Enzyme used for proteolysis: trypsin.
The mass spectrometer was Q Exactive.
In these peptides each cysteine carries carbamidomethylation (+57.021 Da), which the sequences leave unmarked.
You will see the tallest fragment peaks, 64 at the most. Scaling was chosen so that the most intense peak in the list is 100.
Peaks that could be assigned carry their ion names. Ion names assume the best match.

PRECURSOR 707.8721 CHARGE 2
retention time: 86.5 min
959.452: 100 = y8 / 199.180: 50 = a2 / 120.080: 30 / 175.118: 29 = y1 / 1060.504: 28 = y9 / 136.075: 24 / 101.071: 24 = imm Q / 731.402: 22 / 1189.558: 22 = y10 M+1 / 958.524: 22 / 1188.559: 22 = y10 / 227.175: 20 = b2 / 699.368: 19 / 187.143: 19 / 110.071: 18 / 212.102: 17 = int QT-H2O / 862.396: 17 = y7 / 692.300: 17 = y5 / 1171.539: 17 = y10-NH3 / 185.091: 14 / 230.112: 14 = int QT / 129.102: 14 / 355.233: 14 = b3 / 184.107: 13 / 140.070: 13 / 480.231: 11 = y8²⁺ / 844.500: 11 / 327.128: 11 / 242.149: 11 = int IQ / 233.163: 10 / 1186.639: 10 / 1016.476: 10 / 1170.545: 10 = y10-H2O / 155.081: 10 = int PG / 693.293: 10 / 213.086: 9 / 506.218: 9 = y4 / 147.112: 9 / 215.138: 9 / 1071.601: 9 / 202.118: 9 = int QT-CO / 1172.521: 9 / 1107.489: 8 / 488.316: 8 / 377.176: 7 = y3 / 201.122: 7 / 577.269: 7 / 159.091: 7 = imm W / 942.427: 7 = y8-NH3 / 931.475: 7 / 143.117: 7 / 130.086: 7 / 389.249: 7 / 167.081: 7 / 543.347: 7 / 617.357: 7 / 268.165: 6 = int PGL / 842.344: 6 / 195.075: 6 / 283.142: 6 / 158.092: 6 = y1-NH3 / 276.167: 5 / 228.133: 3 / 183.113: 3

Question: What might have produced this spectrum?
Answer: IIQTPGLWESDR, 99%

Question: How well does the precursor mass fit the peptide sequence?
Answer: Against the calculated m/z of 707.8699, the error is +3.1 ppm.

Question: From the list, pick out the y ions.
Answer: y1, y3, y4, y5, y7, y8, y9 and y10.